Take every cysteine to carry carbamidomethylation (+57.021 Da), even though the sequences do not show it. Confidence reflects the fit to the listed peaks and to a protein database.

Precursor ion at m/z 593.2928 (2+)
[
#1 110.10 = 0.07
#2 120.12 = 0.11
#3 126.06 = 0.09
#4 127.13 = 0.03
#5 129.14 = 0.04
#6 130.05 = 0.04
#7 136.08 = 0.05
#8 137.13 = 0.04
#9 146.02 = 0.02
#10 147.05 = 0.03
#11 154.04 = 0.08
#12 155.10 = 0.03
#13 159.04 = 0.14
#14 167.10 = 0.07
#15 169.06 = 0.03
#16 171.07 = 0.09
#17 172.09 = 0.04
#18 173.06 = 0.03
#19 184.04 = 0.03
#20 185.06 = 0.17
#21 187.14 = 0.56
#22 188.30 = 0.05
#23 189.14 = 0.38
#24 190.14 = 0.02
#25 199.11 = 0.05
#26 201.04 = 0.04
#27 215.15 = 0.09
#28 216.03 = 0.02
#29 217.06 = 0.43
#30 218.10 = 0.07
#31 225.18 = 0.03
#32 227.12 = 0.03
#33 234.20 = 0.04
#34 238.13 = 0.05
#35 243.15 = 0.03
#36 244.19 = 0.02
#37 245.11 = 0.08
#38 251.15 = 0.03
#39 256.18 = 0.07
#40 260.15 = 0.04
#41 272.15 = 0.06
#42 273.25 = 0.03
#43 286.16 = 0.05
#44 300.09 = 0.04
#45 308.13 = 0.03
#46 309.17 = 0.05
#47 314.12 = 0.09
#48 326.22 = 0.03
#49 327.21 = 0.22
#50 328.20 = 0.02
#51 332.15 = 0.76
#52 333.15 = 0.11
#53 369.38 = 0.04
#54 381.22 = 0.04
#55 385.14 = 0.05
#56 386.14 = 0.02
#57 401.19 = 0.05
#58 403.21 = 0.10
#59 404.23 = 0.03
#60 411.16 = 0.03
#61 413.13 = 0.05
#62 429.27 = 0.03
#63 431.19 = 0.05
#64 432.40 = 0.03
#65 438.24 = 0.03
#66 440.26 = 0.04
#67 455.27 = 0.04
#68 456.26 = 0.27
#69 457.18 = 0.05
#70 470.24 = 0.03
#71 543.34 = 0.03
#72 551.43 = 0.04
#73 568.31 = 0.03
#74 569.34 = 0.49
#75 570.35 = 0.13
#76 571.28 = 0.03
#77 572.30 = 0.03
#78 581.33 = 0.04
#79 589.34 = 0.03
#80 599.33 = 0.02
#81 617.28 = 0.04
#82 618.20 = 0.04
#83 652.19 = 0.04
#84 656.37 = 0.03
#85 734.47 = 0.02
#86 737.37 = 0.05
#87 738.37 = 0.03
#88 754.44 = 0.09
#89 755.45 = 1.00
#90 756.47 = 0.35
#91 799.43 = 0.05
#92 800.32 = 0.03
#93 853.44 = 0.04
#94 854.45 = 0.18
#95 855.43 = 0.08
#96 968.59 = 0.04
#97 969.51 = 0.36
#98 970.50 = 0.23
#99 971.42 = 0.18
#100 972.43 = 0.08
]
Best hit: SEDVWLEAAR[Label:13C(6)15N(4)]
Assignment confidence: 99%
Runners-up: n/a
Modified residues: a heavy SILAC label on R10; Chemical formula: C45[13C]6H78N10[15N]4O18; Calculated mass: 1184.5701 Da; Matched intensity: 62%; Bond coverage: 8 of 9; Protein: Pre-mRNA-processing factor 6 (PRPF6, O94906); Location: 342-351; Organism: Homo sapiens; Order not shown by the fragments: S1-E2
Marked peaks: 159.04 [Imm-W], 167.10 [y1-H2O], 185.06 [y1], 189.14 [a2], 199.11 [b2-H2O], 217.06 [b2], 238.13 [y2-H2O], 256.18 [y2], 309.17 [y3-H2O], 314.12 [b3-H2O], 327.21 [y3], 332.15 [b3], 403.21 [a4], 413.13 [b4-H2O], 431.19 [b4], 438.24 [y4-H2O], 456.26 [y4], 457.18 [y4 M+1], 569.34 [y5], 570.35 [y5 M+1], 599.33 [b5-H2O], 617.28 [b5], 737.37 [y6-H2O], 755.45 [y6], 756.47 [y6 M+1], 854.45 [y7], 855.43 [y7 M+1], 969.51 [y8], 970.50 [y8 M+1]

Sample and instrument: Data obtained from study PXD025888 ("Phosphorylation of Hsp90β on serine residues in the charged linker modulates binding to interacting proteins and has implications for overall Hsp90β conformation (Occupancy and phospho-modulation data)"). The sample material stems from Homo sapiens. The peptides were measured on Orbitrap Fusion. MS2 resolution: low (0.5 m/z tolerance).